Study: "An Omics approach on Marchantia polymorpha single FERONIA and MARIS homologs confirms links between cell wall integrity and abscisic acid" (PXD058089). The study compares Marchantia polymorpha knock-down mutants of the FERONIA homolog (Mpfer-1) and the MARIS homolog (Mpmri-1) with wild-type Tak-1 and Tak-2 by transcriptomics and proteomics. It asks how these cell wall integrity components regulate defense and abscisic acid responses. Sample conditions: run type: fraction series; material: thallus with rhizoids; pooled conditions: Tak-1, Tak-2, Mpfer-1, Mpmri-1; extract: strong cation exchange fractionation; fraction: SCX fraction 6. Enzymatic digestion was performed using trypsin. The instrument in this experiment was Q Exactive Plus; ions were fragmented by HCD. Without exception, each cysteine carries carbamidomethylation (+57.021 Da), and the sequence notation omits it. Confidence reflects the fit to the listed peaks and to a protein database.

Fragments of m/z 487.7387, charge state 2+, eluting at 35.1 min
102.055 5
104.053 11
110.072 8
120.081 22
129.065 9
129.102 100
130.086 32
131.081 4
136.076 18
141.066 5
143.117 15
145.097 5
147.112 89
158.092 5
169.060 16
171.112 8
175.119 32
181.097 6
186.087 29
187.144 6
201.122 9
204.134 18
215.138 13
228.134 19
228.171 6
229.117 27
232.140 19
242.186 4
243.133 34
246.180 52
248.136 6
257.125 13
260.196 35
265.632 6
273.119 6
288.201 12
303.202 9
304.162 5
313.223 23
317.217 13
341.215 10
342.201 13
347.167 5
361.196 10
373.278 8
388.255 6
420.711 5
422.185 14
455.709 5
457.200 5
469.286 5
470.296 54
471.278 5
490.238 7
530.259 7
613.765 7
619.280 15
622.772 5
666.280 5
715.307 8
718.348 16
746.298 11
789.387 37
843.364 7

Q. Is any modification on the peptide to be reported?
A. No modifications to list.

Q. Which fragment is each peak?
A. 175.119 -> y1 | 361.196 -> y2 | 490.238 -> y3 | 619.280 -> y4 | 718.348 -> y5 | 789.387 -> y6 | 186.087 -> b2 | 257.125 -> b3 | 169.060 -> b2-NH3 | 158.092 -> a2 | 102.055 -> imm E

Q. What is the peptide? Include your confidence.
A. GQAVEEWR (99%)

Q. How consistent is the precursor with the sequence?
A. The calculated m/z is 487.7381, so the error is +1.1 ppm.